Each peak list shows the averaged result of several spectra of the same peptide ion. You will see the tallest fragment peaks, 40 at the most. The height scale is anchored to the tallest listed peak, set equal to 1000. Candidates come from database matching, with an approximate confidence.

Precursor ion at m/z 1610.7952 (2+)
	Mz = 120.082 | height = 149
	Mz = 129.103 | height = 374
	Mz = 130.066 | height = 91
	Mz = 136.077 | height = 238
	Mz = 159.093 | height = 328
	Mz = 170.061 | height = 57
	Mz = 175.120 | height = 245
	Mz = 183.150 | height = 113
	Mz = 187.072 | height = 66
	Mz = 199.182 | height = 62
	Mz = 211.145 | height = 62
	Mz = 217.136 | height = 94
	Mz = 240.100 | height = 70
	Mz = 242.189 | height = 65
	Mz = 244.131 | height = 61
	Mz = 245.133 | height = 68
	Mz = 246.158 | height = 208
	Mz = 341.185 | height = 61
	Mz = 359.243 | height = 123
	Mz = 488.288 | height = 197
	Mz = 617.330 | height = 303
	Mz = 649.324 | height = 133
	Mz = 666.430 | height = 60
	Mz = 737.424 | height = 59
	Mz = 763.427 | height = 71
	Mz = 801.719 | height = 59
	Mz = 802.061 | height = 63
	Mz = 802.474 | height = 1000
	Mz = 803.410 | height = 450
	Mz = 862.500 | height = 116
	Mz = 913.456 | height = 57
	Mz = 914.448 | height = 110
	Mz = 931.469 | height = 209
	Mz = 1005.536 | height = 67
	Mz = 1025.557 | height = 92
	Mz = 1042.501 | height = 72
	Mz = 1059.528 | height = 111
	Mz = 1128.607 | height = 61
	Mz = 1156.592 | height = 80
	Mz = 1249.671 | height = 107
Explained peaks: y_1 175.120, y_2 246.158, y_3 359.243, y_4 488.288, y_5 617.330, y_6 803.410, y_7 931.469, y_8 1059.528, b_2 242.189, b_5 649.324, y_7-H2O 913.456, y_7-NH3 914.448, y_8-NH3 1042.501, int(GE) 187.072, int(DK) 244.131, int(PDK) 341.185, int(PDKVLI) 666.430, immonium Y 136.077, immonium W 159.093
Best match: LKEDYPDKVLIASIM[+15.9949]GENEQQWEELAR
Estimated confidence: highly likely
Modifications: oxidation on M15
Chemical formula: C141H222N36O48S
Theoretical neutral mass: 3219.5758 Da
Intensity explained: 52%
Bonds covered: 10 of 26
From protein: NAD-dependent dihydropyrimidine dehydrogenase subunit PreA (preA, P25889)
Position in protein: 95-121
Order taken from the database: L1-K2, E3-Y5, P6-E19

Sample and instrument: organism=Escherichia coli. Fragmentation type: HCD.